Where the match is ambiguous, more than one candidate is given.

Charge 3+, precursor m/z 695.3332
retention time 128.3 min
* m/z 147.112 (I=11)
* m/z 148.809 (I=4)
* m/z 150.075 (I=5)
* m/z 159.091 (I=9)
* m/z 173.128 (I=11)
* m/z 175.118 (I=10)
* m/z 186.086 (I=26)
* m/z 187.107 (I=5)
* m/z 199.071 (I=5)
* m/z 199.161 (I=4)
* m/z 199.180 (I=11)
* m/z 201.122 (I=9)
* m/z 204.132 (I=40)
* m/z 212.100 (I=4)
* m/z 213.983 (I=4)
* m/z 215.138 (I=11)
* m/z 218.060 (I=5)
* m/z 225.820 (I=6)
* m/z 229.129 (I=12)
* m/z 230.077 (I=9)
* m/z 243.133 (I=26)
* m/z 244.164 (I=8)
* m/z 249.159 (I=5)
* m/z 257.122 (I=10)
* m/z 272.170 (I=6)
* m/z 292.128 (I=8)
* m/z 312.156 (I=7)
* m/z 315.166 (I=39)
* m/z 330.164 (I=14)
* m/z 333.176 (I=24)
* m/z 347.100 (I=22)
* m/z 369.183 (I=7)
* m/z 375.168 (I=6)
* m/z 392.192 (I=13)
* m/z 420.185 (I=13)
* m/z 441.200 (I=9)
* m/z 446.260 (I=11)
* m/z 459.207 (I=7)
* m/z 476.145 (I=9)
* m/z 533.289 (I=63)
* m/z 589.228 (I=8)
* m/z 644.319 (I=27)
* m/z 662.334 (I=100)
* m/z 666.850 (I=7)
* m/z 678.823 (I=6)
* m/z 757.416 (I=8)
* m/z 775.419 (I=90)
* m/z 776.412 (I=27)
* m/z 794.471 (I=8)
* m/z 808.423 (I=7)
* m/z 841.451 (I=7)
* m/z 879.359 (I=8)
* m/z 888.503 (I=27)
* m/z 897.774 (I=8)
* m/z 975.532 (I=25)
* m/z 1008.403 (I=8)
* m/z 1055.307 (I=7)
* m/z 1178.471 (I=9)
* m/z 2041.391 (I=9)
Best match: GAGAYIC[Carbamidomethyl]GEETSLIESLEGK
ID confidence: 99%
Mods: carbamidomethylation on C7
Precursor mass error: -0.1 ppm
Intensity explained: 77%
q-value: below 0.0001
Taxon: Mytilus edulis
Observed mass: 2082.978 Da
Residues whose order the peaks leave open: G1-G3, I6-E9
Fragment ions: {"147.112": "y1", "173.128": "int. SL-28", "186.086": "b3", "187.107": "y2-17", "201.122": "int. SL", "204.132": "y2", "215.138": "int. IE-28", "218.060": "int. C[Carbamidomethyl]G", "229.129": "a4", "243.133": "int. IE", "257.122": "b4", "292.128": "int. GAY", "312.156": "int. IES-18", "315.166": "y3-18", "330.164": "int. IES", "333.176": "y3", "347.100": "int. C[Carbamidomethyl]GE", "392.192": "a5", "420.185": "b5", "446.260": "y4", "459.207": "int. ESLE", "476.145": "int. C[Carbamidomethyl]GEE", "533.289": "y5", "644.319": "y6-18", "662.334": "y6", "757.416": "y7-18", "775.419": "y7", "879.359": "b9", "888.503": "y8", "975.532": "y9", "1008.403": "b10", "1178.471": "b12-18"}

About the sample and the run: Sample origin: Mytilus edulis. The sample: material: digestive gland mitochondria; extract: phosphoprotein enrichment; treatment: normoxic control. Protein digestion was performed with trypsin. Which instrument? Q Exactive.